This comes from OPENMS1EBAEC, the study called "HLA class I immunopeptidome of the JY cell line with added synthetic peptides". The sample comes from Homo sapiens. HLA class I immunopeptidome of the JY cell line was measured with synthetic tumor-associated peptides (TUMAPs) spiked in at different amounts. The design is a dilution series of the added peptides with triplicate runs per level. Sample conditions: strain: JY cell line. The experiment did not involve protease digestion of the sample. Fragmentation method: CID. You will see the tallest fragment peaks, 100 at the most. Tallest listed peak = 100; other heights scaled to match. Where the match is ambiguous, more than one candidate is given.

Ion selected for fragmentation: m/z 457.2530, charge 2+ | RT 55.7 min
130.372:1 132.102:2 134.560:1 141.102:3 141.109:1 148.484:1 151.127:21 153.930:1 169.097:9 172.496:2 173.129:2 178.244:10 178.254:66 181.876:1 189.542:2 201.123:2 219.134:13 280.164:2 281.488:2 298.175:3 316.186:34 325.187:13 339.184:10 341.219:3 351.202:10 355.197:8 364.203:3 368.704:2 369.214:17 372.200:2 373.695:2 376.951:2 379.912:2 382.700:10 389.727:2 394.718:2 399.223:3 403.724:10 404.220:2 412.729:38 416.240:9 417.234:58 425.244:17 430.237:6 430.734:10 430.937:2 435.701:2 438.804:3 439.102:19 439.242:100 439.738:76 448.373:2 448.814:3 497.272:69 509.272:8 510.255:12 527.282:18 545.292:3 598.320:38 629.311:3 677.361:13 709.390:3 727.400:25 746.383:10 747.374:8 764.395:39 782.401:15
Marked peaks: y1 +L 132.102, y2 +S 219.134, y3 +P 316.186, y4 +T 417.234, y5 +Q 545.292, b2 +AP 169.097, b4 +SI 369.214, b5 +Q 497.272, b6 +T 598.320, b8 +PS 782.401, y2-H2O 201.123, y3-H2O 298.175, y4-H2O 399.223, y5-H2O 527.282, y7-H2O 727.400, b4-H2O 351.202, b7-H2O 677.361, b8-H2O 764.395, a2 141.102, a4 341.219
Sequence: APSIQTPSL - confident
Formula: C40H68N10O14; Precursor error: -0.2 ppm; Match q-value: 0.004; Source protein: Transcriptional regulator QRICH1 (QRICH1, Q2TAL8); Position in protein: 148-156; Observed mass: 912.491 Da